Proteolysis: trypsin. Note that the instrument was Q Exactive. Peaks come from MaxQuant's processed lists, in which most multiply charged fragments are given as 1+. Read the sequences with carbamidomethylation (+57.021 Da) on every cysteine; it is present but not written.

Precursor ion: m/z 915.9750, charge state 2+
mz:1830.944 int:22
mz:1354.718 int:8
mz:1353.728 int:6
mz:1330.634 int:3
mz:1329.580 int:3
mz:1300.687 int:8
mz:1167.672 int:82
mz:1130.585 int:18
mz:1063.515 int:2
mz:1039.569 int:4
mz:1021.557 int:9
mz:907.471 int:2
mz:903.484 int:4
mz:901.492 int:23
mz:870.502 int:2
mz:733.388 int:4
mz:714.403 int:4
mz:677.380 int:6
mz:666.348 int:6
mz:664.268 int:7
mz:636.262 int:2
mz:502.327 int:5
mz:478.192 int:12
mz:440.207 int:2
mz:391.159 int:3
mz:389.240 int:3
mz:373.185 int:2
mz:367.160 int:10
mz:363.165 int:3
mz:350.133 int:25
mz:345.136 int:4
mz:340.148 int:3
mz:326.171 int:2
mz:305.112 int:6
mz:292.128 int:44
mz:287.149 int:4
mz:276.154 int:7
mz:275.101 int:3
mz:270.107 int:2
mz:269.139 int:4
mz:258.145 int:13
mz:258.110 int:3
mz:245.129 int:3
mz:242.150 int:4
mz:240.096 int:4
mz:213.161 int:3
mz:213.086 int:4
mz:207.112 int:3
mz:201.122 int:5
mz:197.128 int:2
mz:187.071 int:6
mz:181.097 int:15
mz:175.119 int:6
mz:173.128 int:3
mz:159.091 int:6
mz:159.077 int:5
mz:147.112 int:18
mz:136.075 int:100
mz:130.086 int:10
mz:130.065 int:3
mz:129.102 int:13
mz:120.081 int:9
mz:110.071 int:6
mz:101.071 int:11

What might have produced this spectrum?
1. DAYQWPVTRPDILEK - very high

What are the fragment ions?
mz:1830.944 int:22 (precursor+)
mz:1354.718 int:8 (unknown)
mz:1353.728 int:6 (unknown)
mz:1330.634 int:3 (unknown)
mz:1329.580 int:3 (unknown)
mz:1300.687 int:8 (unknown)
mz:1167.672 int:82 (y10+)
mz:1130.585 int:18 (unknown)
mz:1063.515 int:2 (unknown)
mz:1039.569 int:4 (unknown)
mz:1021.557 int:9 (unknown)
mz:907.471 int:2 (unknown)
mz:903.484 int:4 (unknown)
mz:901.492 int:23 (unknown)
mz:870.502 int:2 (y7+)
mz:733.388 int:4 (unknown)
mz:714.403 int:4 (y6+)
mz:677.380 int:6 (y11++)
mz:666.348 int:6 (unknown)
mz:664.268 int:7 (b5+)
mz:636.262 int:2 (unknown)
mz:502.327 int:5 (y4+)
mz:478.192 int:12 (b4+)
mz:440.207 int:2 (unknown)
mz:391.159 int:3 (unknown)
mz:389.240 int:3 (y3+)
mz:373.185 int:2 (unknown)
mz:367.160 int:10 (unknown)
mz:363.165 int:3 (internal AYQ)
mz:350.133 int:25 (b3+)
mz:345.136 int:4 (unknown)
mz:340.148 int:3 (unknown)
mz:326.171 int:2 (internal PDI)
mz:305.112 int:6 (unknown)
mz:292.128 int:44 (internal YQ)
mz:287.149 int:4 (unknown)
mz:276.154 int:7 (y2+)
mz:275.101 int:3 (unknown)
mz:270.107 int:2 (unknown)
mz:269.139 int:4 (unknown)
mz:258.145 int:13 (y2-H2O+)
mz:258.110 int:3 (unknown)
mz:245.129 int:3 (unknown)
mz:242.150 int:4 (unknown)
mz:240.096 int:4 (unknown)
mz:213.161 int:3 (unknown)
mz:213.086 int:4 (internal PD)
mz:207.112 int:3 (unknown)
mz:201.122 int:5 (internal VT)
mz:197.128 int:2 (internal PV)
mz:187.071 int:6 (b2+)
mz:181.097 int:15 (unknown)
mz:175.119 int:6 (unknown)
mz:173.128 int:3 (internal VT-CO)
mz:159.091 int:6 (immonium W)
mz:159.077 int:5 (a2+)
mz:147.112 int:18 (y1+)
mz:136.075 int:100 (immonium Y)
mz:130.086 int:10 (y1-NH3+)
mz:130.065 int:3 (unknown)
mz:129.102 int:13 (y1-H2O+)
mz:120.081 int:9 (unknown)
mz:110.071 int:6 (unknown)
mz:101.071 int:11 (immonium Q)

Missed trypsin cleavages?
Zero missed sites.